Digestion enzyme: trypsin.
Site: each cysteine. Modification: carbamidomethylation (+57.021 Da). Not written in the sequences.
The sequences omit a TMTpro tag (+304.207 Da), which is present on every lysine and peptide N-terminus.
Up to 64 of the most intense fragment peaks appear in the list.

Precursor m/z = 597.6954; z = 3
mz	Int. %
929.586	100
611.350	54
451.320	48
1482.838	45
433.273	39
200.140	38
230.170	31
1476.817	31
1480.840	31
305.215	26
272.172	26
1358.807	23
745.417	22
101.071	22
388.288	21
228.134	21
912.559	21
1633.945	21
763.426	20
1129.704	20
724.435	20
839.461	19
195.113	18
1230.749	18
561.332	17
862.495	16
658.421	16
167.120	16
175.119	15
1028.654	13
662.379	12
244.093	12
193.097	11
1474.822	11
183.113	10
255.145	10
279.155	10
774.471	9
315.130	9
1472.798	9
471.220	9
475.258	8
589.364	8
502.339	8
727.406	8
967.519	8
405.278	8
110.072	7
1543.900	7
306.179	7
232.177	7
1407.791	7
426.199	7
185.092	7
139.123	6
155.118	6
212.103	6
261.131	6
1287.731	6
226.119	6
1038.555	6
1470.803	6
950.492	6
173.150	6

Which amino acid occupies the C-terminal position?
R, arginine.

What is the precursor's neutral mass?
M = (m/z − 1.00728) × 3 = 1790.064 Da.

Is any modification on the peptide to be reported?
Modifications to report: none.

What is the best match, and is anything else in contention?
QQTTVPQKPR - almost certain

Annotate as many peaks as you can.
* 101.07 = immonium Q
* 175.12 = y1
* 255.15 = y2-NH3
* 272.17 = y2
* 305.22 = intact tag
* 405.28 = a1
* 433.27 = b1
* 561.33 = b2
* 658.42 = internal-PQK
* 662.38 = b3
* 745.42 = b4-H2O
* 763.43 = b4
* 862.50 = b5
* 912.56 = y5-NH3
* 929.59 = y5
* 1028.65 = y6
* 1129.70 = y7
* 1230.75 = y8
* 1358.81 = y9

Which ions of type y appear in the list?
y1, y2, y5, y6, y7, y8 and y9.

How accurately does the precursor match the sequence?
We calculate m/z 597.6959, so the error is -0.9 ppm.

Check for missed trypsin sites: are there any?
Missed cleavages: none.